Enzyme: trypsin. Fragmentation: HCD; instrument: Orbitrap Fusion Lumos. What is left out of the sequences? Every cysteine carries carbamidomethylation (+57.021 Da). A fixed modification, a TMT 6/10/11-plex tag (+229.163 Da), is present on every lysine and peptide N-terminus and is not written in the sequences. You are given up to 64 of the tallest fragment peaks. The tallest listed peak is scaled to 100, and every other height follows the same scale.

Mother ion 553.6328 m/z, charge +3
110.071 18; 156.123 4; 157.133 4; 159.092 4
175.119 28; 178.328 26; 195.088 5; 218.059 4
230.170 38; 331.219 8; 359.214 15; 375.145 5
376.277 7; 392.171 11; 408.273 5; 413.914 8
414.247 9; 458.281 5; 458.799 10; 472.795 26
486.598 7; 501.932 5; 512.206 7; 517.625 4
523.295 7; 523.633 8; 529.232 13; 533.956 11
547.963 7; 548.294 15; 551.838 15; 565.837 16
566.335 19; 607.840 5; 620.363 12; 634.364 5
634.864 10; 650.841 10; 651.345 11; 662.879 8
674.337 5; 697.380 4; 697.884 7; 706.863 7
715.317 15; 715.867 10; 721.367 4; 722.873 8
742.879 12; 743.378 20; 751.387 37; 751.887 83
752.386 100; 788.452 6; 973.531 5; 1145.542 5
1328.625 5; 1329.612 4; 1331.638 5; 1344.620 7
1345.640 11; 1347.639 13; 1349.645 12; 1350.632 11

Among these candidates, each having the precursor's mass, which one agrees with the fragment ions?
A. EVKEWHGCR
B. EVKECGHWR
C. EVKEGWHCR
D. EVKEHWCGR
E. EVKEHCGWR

Answer: A, EVKEWHGCR.

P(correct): 99%
Fragment ions: 175.119 = y1, 392.171 = y3, 529.232 = y4, 715.317 = y5, 650.841 = y8²⁺, 359.214 = b1, 458.281 = b2, 408.273 = b3²⁺, 472.795 = b4²⁺, 565.837 = b5²⁺, 634.364 = b6²⁺, 662.879 = b7²⁺, 742.879 = b8²⁺, 375.145 = y3-NH3, 512.206 = y4-NH3, 331.219 = a1, 547.963 = p-NH3³⁺, 110.071 = H immonium, 159.092 = W immonium, 230.170 = intact tag, 566.335 = b5²⁺ 13C, 651.345 = y8²⁺ 13C, 743.378 = b8²⁺ 13C